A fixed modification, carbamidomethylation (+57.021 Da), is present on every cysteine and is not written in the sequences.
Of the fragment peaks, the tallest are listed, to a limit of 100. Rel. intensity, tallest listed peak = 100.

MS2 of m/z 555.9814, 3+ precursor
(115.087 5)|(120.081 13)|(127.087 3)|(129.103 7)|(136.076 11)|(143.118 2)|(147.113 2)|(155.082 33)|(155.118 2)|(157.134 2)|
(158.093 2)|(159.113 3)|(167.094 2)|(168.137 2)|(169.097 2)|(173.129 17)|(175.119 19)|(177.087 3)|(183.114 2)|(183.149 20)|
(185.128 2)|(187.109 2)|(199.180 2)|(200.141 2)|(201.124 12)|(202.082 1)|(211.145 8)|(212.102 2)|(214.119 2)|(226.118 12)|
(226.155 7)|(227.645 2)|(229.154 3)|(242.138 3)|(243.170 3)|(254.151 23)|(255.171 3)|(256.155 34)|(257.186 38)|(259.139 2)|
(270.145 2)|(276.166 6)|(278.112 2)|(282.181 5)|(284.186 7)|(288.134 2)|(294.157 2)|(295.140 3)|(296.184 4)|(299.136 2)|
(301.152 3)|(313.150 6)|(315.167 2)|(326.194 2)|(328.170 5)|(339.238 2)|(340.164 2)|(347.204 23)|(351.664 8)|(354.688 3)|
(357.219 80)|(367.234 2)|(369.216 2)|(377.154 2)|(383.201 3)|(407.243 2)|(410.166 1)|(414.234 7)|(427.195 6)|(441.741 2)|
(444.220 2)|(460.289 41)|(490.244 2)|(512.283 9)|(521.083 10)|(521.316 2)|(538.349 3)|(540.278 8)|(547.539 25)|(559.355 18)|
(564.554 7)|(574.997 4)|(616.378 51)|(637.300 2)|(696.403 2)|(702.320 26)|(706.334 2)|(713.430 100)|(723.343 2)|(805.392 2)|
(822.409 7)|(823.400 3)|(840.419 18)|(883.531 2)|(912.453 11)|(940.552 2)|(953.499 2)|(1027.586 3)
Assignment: LSVNPQSGGLPGVLATR
Estimated probability: 99%
Runners-up: none
Modified residues: none | Precursor error: +0.8 ppm | Explained intensity: 65% | Bond coverage: 13 of 16 | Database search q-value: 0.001 | Neutral mass: 1664.922 Da | Residues the ladder does not order: L1-S2, V3-N4, P5-Q6
Ion assignments:
127.09 → internal PG-CO
155.08 → internal PG
157.13 → internal LA-CO
158.09 → y1-NH3
159.11 → internal SV-CO
169.10 → internal SV-H2O
173.13 → a2
175.12 → y1
183.11 → b2-H2O
183.15 → internal LP-CO
185.13 → internal LA
187.11 → internal SV
201.12 → b2
202.08 → internal SGG
211.15 → internal LP
212.10 → internal NP
214.12 → internal VN
226.12 → internal PQ
254.15 → internal PGV
259.14 → y2-NH3
276.17 → y2
282.18 → b3-H2O
295.14 → internal PQS-H2O
301.15 → internal SVN
313.15 → internal PQS
315.17 → internal SGGL
340.16 → internal NPQ
347.20 → y3
357.22 → y7++
367.23 → internal LPGV
414.23 → b4
427.20 → internal NPQS
460.29 → y4
540.28 → internal PQSGGL
559.36 → y5
616.38 → y6
696.40 → y7-NH3
713.43 → y7
822.41 → b9-H2O
823.40 → b9-NH3
840.42 → b9
883.53 → y9
940.55 → y10
953.50 → b10
1027.59 → y11

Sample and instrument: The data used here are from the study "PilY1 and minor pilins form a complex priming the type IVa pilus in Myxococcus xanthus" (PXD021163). organism=Myxococcus xanthus DK 1622. Sample details: strain: DK1622 derivative. The protease used was trypsin. Analysis was carried out on Q Exactive.